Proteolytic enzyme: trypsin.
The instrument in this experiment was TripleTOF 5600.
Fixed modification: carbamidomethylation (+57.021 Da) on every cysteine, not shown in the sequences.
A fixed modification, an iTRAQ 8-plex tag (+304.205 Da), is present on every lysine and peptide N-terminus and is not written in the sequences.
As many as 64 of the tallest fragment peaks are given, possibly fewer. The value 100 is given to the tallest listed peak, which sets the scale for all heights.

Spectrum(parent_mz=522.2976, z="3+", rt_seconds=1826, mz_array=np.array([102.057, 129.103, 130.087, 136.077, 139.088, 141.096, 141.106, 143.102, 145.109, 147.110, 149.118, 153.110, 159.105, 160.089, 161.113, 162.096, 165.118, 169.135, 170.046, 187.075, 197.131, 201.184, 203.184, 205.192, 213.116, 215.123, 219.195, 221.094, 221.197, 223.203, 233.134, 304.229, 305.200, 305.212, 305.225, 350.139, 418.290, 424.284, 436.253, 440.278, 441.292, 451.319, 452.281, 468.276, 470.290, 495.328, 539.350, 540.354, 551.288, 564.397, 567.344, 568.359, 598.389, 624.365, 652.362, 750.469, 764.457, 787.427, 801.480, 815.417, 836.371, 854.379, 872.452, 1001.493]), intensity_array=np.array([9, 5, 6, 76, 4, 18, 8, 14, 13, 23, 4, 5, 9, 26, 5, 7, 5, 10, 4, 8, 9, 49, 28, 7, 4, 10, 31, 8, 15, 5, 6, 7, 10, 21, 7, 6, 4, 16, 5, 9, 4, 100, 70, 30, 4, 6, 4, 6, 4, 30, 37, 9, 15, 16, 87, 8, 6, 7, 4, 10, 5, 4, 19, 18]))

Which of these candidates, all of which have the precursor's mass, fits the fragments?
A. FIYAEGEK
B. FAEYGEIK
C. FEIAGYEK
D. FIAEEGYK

B: FAEYGEIK. Per candidate, the matched b and y ions number 2 for A, 8 for B, 3 for C and 2 for D.

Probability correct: 0.99
Peak identities: 451.319 [y1] | 564.397 [y2] | 750.469 [y4] | 452.281 [b1] | 652.362 [b3] | 815.417 [b4] | 872.452 [b5] | 1001.493 [b6] | 424.284 [a1] | 495.328 [a2] | 624.365 [a3] | 787.427 [a4] | 221.094 [internal-YG] | 136.077 [Y immonium] | 305.212 [tag ion]